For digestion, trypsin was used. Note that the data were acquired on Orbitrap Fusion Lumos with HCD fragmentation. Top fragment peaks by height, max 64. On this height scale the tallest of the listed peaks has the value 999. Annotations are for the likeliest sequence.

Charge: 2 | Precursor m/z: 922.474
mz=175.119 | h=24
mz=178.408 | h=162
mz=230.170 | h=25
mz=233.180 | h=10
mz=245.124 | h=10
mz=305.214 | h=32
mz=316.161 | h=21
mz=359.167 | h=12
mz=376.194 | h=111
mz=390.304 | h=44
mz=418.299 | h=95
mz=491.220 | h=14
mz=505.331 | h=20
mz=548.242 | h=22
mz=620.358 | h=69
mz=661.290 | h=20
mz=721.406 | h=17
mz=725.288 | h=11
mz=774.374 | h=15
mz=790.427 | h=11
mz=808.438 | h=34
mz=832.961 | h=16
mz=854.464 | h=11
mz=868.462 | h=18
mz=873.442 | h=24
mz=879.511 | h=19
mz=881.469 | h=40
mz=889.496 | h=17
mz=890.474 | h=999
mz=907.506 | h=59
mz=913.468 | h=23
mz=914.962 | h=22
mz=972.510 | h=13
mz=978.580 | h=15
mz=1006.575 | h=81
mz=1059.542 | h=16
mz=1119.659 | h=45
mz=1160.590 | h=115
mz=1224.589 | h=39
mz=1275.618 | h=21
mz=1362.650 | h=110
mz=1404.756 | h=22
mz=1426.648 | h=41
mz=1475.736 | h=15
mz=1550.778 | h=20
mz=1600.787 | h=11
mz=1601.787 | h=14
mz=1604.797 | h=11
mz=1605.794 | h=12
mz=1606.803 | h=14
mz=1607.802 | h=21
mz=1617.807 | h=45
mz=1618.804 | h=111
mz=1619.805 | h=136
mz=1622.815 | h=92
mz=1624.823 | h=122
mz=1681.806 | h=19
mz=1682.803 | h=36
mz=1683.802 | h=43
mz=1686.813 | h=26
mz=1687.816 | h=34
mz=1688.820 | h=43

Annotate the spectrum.
175.119 = y1+, 245.124 = y2-NH3+, 305.214 = whole tag, 359.167 = y3-NH3+, 376.194 = y3+, 390.304 = a1+, 418.299 = b1+, 491.220 = y4+, 505.331 = b2+, 620.358 = b3+, 661.290 = y6-CH4SO+, 721.406 = b4+, 725.288 = y6+, 774.374 = y7-CH4SO+, 790.427 = b5-H2O+, 808.438 = b5+, 873.442 = y8-CH4SO+, 879.511 = a6+, 889.496 = b6-H2O+, 890.474 = precursor-CH4SO++, 907.506 = b6+, 913.468 = precursor-H2O++, 972.510 = y9-CH4SO+, 978.580 = a7+, 1006.575 = b7+, 1059.542 = y10-CH4SO+, 1119.659 = b8+, 1160.590 = y11-CH4SO+, 1224.589 = y11+, 1275.618 = y12-CH4SO+, 1362.650 = y13-CH4SO+, 1404.756 = b11-CH4SO+, 1426.648 = y13+

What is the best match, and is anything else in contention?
{"[+304.2071]-ISDTSVVLSM[+15.9949]DNSR": "99%"}

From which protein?
Keratin, type II cytoskeletal 7 (KRT7, P08729), residues 240 to 253 (shared; other genes: 1).